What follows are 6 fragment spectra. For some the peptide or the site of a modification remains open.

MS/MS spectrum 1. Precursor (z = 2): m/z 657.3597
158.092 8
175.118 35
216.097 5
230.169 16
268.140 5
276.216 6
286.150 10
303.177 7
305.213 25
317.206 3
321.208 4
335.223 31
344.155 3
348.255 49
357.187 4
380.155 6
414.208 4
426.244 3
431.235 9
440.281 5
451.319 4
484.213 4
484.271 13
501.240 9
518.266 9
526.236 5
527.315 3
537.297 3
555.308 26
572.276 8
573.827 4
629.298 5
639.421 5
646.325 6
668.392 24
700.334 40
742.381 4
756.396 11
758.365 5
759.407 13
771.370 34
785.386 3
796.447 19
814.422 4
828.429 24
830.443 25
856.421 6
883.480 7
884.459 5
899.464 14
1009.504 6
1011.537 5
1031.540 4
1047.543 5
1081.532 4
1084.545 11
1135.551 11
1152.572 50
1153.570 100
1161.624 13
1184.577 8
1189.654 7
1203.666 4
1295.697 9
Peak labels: nothing assigned
Sequence: no peptide assigned
Precursor neutral mass: 1312.705 Da

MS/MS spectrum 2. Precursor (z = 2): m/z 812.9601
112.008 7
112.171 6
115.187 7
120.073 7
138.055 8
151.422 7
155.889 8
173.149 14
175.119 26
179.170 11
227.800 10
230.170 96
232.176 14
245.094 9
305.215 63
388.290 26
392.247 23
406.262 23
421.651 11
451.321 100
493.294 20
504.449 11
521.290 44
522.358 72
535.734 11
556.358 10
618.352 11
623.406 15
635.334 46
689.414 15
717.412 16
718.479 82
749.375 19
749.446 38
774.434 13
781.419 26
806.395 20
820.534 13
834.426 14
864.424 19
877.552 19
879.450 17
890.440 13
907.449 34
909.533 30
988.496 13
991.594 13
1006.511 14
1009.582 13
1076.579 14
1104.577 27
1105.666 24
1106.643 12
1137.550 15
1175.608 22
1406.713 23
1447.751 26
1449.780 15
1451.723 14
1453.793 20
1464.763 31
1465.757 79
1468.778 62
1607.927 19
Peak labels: cleaved tag 305.215, b1 406.262, y1 451.321, y2 522.358, b3 635.334, y4 718.479, b4 749.375, b5 806.395, a6 879.450, b6 907.449
Sequence: (tmtpro)-TNDNGTPVAK(tmtpro) - 90%
Modifications: a TMTpro tag on the N-terminus and a TMTpro tag on K10
Bonds covered: 7 of 9
Precursor neutral mass: 1623.906 Da

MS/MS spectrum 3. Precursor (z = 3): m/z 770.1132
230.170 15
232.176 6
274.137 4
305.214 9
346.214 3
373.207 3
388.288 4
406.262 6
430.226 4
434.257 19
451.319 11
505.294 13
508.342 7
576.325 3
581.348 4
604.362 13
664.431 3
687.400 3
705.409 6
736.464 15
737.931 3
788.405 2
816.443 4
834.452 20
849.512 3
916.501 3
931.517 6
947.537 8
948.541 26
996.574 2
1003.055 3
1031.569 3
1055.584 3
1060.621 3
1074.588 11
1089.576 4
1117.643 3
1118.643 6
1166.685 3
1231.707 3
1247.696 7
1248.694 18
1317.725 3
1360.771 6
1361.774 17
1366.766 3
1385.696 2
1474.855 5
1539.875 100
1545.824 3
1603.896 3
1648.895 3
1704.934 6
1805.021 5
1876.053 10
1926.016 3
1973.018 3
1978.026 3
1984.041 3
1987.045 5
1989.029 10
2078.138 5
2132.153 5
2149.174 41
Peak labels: nothing assigned
Sequence: unknown
Precursor neutral mass: 2307.318 Da

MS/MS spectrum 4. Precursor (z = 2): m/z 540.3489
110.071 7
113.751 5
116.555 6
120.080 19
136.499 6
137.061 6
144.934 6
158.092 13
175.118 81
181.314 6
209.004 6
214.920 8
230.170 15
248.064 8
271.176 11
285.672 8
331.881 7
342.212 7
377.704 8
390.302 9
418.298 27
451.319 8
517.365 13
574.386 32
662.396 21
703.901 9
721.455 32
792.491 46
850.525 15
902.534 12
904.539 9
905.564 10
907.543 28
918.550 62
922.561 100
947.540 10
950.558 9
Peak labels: F immonium 120.080, y1-NH3 158.092, y1 175.118, y2-NH3 271.176, y3-NH3 342.212, a1 390.302, b1 418.298, b2 517.365, b3 574.386, y6 662.396, b4 721.455, b5 792.491
Sequence: (tmtpro)-LVGFALR - 85%
Modifications: a TMTpro tag on the N-terminus
Bonds covered: 6 of 6
Precursor neutral mass: 1078.683 Da

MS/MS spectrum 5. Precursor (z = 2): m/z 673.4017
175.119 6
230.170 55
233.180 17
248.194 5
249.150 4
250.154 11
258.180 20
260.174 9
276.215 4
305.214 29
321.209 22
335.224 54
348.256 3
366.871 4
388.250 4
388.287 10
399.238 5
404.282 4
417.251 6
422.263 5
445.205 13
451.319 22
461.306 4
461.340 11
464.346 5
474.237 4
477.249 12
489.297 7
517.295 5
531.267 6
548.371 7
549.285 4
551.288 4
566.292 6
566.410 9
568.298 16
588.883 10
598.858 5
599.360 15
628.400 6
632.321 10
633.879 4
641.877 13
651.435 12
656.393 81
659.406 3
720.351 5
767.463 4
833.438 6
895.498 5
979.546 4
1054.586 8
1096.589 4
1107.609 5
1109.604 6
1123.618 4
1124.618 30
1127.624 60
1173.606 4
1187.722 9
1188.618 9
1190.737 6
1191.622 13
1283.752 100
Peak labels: nothing assigned
Sequence: not identified
Precursor neutral mass: 1344.789 Da

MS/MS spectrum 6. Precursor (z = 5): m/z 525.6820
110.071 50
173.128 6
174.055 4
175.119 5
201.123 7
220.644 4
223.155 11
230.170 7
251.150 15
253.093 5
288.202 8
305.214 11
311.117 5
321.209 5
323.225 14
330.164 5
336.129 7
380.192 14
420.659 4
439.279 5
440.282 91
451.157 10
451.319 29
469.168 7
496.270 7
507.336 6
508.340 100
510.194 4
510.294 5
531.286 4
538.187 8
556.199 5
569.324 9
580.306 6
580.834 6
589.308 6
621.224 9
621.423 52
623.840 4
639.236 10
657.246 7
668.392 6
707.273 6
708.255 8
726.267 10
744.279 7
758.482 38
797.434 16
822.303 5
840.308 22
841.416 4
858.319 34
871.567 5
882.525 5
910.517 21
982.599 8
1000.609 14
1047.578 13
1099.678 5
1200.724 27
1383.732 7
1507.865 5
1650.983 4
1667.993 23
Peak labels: H immonium 110.071, cleaved tag 305.214, int. TVE 330.164, int. ELH 380.192, y1 451.319, y2 508.340, y3 621.423, y4 758.482, y5 871.567, y6-H2O 982.599, y6 1000.609, y7 1099.678, y8 1200.724
Sequence: (tmtpro)-ESHDSTSNVYTVELHIGK(tmtpro) - 90%
Modifications: a TMTpro tag on the N-terminus and a TMTpro tag on K18
Bonds covered: 8 of 17
Precursor neutral mass: 2623.374 Da

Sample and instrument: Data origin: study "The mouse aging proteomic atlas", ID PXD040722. Sample: Mus musculus. Tissue pulverised in liquid nitrogen; whole-tissue lysate in Laemmli buffer or low-soluble fraction after SDS/water washes; S-Trap trypsin digestion, TMT16plex labelling, high-pH RP fractionation; nano-LC C18 on Orbitrap Fusion Lumos, positive DDA. Proteolysis: trypsin. For these measurements the instrument was Orbitrap Fusion Lumos.